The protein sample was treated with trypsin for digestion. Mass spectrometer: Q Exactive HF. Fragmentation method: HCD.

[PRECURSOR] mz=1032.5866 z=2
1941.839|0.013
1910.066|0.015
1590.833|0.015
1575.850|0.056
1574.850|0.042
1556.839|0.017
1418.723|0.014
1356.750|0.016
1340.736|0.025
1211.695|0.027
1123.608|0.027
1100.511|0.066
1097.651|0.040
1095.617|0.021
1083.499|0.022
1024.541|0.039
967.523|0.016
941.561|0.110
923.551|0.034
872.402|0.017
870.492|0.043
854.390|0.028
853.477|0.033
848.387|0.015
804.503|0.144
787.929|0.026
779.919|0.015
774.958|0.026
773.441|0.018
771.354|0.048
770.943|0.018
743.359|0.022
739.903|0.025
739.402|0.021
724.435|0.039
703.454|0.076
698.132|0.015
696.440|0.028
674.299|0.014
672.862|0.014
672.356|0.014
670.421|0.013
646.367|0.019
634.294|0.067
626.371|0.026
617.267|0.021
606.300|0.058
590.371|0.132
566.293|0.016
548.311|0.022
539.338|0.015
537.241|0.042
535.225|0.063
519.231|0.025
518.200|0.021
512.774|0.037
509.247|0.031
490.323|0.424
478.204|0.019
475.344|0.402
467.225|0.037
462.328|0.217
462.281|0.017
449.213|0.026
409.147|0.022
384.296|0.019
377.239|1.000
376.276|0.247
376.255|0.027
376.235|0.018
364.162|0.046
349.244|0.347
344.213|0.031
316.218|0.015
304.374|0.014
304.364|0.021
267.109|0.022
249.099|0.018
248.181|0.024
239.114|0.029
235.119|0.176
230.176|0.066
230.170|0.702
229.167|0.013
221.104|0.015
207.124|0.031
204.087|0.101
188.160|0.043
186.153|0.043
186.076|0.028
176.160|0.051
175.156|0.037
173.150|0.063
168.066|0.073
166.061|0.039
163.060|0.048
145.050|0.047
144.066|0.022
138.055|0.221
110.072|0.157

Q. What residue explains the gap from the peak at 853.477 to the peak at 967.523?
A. Peak-to-peak difference 114.046; matches asparagine (N), residue mass 114.043.

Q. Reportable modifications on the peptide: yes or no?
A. Yes, the peptide bears a TMT 6/10/11-plex tag on the N-terminus and a TMT 6/10/11-plex tag on K14.

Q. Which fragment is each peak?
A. 110.072 imm H | 207.124 internal PH-CO | 221.104 internal HT-H2O | 230.170 intact tag | 235.119 internal PH | 239.114 internal HT | 249.099 internal HE-H2O | 267.109 internal HE | 349.244 a1 | 364.162 internal PHE | 376.276 y1 | 377.239 b1 | 462.328 a2 | 467.225 internal HTID | 475.344 y2 | 478.204 internal PHEN | 490.323 b2 | 512.774 b7^2 | 535.225 internal PHENG | 590.371 y3 | 634.294 internal PHENGV | 672.356 b10-H2O^2 | 672.862 b10-H2O^2+i | 696.440 a4 | 703.454 y4 | 724.435 b4 | 739.402 y11^2 | 739.903 y11^2+i | 787.929 y12^2 | 804.503 y5 | 853.477 b5 | 923.551 y6-H2O | 941.561 y6 | 967.523 b6 | 1024.541 b7 | 1095.617 a8 | 1097.651 y8 | 1123.608 b8 | 1211.695 y9 | 1340.736 y10 | 1556.839 y12-H2O | 1574.850 y12 | 1575.850 y12+i

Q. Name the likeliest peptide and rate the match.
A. (+229.16)-FIPHENGVHTIDVK(+229.16) (secure, 99%)

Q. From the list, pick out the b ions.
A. b1, b2, b4, b5, b6, b7 and b8.

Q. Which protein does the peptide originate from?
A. Filamin-B (FLNB, O75369), residues 2347 to 2360.

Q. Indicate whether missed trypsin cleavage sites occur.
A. None present.